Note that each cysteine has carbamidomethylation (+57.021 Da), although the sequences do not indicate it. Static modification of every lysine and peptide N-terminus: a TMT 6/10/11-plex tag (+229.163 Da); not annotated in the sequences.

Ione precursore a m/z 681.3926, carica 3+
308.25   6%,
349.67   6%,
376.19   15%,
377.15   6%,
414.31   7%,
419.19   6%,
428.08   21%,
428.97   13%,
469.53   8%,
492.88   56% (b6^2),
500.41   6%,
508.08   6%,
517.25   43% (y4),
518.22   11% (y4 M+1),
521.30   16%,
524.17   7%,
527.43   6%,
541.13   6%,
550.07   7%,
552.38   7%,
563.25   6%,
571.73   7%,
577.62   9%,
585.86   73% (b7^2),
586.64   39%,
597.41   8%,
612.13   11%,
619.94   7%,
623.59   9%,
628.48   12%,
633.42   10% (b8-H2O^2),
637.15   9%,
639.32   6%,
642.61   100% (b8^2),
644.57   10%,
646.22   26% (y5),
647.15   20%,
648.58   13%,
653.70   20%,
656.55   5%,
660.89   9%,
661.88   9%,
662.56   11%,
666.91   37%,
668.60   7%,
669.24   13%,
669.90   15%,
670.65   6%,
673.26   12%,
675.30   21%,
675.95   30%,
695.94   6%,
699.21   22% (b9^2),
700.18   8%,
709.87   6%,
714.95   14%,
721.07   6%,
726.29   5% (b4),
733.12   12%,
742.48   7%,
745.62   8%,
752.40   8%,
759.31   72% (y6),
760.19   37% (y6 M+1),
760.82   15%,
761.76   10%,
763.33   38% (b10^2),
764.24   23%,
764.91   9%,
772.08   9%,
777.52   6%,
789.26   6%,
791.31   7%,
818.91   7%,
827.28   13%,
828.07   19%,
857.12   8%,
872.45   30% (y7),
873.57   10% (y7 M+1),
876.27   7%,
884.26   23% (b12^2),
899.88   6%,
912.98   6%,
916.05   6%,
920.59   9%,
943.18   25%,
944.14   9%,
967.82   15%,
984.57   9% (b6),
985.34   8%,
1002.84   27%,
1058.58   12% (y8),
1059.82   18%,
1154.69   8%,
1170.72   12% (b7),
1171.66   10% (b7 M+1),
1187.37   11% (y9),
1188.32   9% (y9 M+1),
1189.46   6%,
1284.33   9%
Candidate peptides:
1. RLNLEEWILEQLTR | 0.99
Modifications: only the fixed ones
Intensity explained: 41%
Bond coverage: 8 of 13
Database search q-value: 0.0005
Source protein: Protein phosphatase 1 regulatory subunit 14B (PPP1R14B, Q96C90)
Location: 68-81
Protein's organism: Homo sapiens
Order not shown by the fragments: R1-L4, Q11-L12, T13-R14

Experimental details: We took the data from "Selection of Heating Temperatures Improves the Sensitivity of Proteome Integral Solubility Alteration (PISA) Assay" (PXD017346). Biological source: Homo sapiens. Recorded for this sample: material: cell line lysate. Cleaved with trypsin. These are CID spectra acquired on Orbitrap Fusion. Low-resolution MS/MS; allow 0.5 m/z on fragment masses.